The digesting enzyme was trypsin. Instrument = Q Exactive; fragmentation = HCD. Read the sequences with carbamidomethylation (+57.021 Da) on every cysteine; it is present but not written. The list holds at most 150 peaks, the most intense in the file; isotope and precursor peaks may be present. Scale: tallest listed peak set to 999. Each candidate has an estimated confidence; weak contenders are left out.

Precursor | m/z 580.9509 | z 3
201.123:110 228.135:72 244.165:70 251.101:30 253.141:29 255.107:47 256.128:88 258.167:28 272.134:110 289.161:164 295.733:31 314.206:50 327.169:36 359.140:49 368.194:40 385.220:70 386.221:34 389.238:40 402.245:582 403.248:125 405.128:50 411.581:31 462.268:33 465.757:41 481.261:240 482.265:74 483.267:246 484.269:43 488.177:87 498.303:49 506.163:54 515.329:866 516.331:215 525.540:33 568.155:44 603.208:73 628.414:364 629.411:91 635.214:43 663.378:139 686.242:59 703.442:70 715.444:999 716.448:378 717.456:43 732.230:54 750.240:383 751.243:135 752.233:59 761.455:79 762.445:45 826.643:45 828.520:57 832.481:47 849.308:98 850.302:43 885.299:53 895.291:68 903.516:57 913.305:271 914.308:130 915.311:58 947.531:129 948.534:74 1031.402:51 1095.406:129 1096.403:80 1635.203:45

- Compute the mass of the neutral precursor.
  Multiplying (m/z − 1.00728) by 3 gives a neutral mass of 1739.831 Da.

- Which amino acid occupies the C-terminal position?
  Arginine (R)

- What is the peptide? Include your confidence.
  M(ox)PCTEDYLSLILNR (very strong)

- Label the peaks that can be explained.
  201.123	int LS
228.135	int LN
258.167	y4^2
272.134	y2-NH3
289.161	y2
314.206	int LSL
359.140	int PCT
385.220	y3-NH3
386.221	y3-NH3 M+1
402.245	y3
403.248	y3 M+1
405.128	b3
488.177	int PCTE
498.303	y4-NH3
515.329	y4
516.331	y4 M+1
603.208	int PCTED
628.414	y5
629.411	y5 M+1
635.214	b5
686.242	b6-CH4SO
715.444	y6
716.448	y6 M+1
717.456	y6 M+2
732.230	b6-H2O
750.240	b6
751.243	b6 M+1
828.520	y7
849.308	b7-CH4SO
895.291	b7-H2O
913.305	b7
914.308	b7 M+1
915.311	b7 M+2
1095.406	b9-H2O
1096.403	b9-H2O M+1

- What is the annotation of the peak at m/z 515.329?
  The signal at m/z 515.329 is annotated y4: the last 4 residues (ILNR), charge 1+.

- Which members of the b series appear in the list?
  b3, b5, b6 and b7.

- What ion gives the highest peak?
  The peak at m/z 715.444 is y6: the last 6 residues (SLILNR), charge 1+.